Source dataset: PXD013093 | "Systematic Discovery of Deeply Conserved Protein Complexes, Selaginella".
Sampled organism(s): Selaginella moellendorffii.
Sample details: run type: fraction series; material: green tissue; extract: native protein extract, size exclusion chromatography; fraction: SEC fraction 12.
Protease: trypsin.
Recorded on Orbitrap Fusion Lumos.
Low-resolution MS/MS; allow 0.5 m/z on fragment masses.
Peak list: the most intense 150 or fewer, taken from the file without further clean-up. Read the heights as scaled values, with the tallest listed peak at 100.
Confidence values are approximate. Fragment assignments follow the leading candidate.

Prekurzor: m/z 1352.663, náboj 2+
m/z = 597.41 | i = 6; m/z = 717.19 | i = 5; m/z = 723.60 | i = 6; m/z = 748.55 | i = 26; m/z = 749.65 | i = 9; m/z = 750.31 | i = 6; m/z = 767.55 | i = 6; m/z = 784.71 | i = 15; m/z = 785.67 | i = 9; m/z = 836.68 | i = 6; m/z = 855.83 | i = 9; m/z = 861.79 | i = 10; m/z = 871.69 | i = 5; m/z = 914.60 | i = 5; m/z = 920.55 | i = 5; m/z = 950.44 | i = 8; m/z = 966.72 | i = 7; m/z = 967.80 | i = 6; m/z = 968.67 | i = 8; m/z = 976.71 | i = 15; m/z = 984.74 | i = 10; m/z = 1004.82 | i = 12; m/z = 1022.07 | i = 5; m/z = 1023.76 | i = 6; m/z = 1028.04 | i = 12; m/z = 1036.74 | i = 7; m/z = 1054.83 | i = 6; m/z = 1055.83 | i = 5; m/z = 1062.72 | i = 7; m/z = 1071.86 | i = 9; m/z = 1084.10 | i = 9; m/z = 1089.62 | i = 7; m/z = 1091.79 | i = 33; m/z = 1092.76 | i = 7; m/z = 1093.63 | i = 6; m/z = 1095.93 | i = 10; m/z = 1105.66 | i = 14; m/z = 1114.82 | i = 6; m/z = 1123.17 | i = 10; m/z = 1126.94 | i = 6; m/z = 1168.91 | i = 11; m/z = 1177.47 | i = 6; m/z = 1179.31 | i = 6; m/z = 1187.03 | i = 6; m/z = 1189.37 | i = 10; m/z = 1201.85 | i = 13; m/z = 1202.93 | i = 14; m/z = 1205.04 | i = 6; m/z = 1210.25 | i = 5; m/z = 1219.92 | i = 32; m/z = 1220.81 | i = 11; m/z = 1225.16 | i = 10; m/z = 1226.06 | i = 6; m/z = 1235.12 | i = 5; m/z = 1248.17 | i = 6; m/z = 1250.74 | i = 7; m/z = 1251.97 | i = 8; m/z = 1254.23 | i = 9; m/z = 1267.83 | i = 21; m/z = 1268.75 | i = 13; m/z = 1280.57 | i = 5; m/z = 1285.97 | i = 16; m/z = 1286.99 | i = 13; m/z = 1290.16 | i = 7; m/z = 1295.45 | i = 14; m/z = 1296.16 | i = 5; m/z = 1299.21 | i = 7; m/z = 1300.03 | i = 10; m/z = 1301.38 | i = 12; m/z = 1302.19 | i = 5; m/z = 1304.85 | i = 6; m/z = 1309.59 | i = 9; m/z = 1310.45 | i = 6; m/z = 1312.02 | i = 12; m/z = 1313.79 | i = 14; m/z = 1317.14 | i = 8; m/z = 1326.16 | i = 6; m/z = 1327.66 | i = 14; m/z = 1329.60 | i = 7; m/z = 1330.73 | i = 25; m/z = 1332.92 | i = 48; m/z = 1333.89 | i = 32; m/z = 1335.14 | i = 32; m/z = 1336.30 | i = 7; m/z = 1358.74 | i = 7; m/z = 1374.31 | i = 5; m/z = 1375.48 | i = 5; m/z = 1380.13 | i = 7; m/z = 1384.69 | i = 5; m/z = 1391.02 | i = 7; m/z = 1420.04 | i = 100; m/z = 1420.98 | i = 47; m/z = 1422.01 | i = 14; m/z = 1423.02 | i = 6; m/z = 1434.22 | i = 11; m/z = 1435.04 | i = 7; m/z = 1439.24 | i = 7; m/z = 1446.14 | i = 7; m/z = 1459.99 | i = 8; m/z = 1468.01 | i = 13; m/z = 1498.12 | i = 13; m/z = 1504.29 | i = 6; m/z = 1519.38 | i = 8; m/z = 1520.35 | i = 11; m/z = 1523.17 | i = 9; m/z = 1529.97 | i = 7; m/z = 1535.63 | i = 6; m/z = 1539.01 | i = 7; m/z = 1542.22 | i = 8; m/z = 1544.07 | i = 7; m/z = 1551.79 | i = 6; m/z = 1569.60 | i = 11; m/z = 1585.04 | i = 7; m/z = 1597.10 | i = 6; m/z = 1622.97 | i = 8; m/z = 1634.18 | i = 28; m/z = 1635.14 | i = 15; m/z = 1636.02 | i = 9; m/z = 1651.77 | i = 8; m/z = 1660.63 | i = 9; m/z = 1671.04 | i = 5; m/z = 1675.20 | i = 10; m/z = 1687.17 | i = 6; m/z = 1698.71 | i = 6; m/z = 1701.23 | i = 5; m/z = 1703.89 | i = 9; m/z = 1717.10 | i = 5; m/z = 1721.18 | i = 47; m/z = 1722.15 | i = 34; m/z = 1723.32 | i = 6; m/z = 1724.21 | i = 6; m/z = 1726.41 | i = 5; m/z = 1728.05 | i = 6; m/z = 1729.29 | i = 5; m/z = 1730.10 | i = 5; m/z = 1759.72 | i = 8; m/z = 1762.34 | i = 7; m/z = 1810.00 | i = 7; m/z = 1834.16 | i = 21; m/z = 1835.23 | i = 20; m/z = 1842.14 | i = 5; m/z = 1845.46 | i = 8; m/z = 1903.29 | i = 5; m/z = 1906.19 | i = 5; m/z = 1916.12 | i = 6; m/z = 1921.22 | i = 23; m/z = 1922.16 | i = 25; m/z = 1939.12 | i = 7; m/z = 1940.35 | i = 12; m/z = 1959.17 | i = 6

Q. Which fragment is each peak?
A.
- 748.55: y7+
- 861.79: y8+
- 976.71: y9+
- 1091.79: y10+
- 1219.92: y11+
- 1332.92: y12+
- 1420.04: y13+
- 1634.18: y15+
- 1721.18: y16+
- 1834.16: y17+
- 1921.22: y18+
- 1295.45: y24++
- 784.71: b7+
- 871.69: b8+
- 984.74: b9+
- 1071.86: b10+
- 1187.03: b11+
- 1285.97: b12+
- 1201.85: y11-H2O+
- 1202.93: y11-NH3+
- 1903.29: y18-H2O+
- 767.55: b7-NH3+
- 966.72: b9-H2O+
- 1054.83: b10-NH3+
- 1168.91: b11-H2O+
- 1267.83: b12-H2O+
- 1468.01: b14-H2O+
- 1597.10: b15-NH3+
- 1939.12: b18-H2O+
- 1940.35: b18-NH3+
- 749.65: y7+ 13C
- 785.67: b7+ 13C
- 1092.76: y10+ 13C
- 1220.81: y11+ 13C
- 1268.75: b12-H2O+ 13C
- 1286.99: b12+ 13C
- 1333.89: y12+ 13C
- 1420.98: y13+ 13C
- 1635.14: y15+ 13C
- 1722.15: y16+ 13C
- 1835.23: y17+ 13C
- 1922.16: y18+ 13C

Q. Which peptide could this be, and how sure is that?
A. DNVLNDLSLSDVSLQDDISQADSIK (confident)

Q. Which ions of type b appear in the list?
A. b7, b8, b9, b10, b11 and b12.

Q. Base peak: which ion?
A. m/z: 1420.04 | Ion: y13+ | Description: the last 13 residues (SLQDDISQADSIK), charge 1+

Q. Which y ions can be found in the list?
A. y7, y8, y9, y10, y11, y12, y13, y15, y16, y17, y18 and y24.

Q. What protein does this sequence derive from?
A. PsbP C-terminal domain-containing protein (SELMODRAFT_48330, D8QZZ8), residues 93 to 117.